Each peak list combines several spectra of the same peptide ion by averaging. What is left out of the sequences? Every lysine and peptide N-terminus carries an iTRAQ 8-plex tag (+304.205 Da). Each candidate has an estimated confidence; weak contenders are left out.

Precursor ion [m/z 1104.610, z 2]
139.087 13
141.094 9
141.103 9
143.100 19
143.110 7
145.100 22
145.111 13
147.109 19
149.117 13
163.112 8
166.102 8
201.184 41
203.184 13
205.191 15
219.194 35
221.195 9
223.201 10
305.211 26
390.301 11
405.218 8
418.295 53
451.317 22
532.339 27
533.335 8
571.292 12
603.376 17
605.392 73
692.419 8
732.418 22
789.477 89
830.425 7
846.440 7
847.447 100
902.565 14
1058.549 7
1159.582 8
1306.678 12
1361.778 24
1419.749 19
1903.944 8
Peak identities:
847.447: b5+
789.477: y5+
605.392: y3+
418.295: b1+
532.339: b2+
305.211: cleaved tag
1361.778: y10+
732.418: b4+
451.317: y1+
1419.749: b10+
603.376: b3+
902.565: y6+
1306.678: b9+
390.301: a1+
692.419: y4+
1159.582: b8+
533.335: b2+ M+1
830.425: b5-NH3+
1058.549: b7+
Potential peptides:
1. INAEDPNTFLPSPGK (0.99)
Chemical formula: C85[13C]14H158N24[15N]2O30 | Matched intensity: 65% | Bonds covered: 12 of 14 | Species: Escherichia coli | Order taken from the database: P6-N7, P13-G14

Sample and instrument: Sample: Escherichia coli. Fragmentation type: HCD.